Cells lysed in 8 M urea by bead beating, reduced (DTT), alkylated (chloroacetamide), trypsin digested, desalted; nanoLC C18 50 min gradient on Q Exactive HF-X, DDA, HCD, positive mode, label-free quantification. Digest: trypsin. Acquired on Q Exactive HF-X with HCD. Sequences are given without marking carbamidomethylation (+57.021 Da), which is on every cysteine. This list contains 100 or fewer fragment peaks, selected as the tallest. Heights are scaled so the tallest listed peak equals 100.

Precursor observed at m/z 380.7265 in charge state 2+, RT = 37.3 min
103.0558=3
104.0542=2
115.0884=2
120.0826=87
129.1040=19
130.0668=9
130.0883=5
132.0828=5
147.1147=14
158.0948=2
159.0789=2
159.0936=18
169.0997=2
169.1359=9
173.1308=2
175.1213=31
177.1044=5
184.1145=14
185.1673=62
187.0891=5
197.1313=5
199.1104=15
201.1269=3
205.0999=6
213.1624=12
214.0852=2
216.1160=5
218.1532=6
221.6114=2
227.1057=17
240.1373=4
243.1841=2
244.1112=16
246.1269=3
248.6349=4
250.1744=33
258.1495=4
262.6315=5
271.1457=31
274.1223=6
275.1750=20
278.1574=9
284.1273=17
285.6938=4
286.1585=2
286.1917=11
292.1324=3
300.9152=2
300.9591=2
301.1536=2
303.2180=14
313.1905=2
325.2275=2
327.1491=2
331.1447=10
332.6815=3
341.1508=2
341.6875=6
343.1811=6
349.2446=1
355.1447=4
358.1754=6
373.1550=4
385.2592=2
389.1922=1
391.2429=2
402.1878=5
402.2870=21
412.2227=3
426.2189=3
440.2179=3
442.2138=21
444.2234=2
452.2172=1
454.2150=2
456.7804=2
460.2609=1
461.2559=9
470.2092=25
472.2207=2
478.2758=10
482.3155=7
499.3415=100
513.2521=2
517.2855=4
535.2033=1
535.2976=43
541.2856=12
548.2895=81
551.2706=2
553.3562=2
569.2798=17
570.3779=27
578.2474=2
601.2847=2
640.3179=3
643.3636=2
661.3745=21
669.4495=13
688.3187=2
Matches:
* VISWGAK, probability 99%
Modified residues: none
Formula: C36H57N9O9
Theoretical neutral mass: 759.4279 Da
Error: +13.8 ppm
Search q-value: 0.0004
Precursor neutral mass: 759.438 Da
Order taken from the database: none
Annotation: y1-H2O at 129.1040, y1-NH3 at 130.0883, y1 at 147.1147, immonium W at 159.0936, a2 at 185.1673, y2-NH3 at 201.1269, b2 at 213.1624, y2 at 218.1532, y3-NH3 at 258.1495, y3 at 275.1750, internal SWG at 331.1447, y4 at 461.2559, y5 at 548.2895, y6-H2O at 643.3636, y6 at 661.3745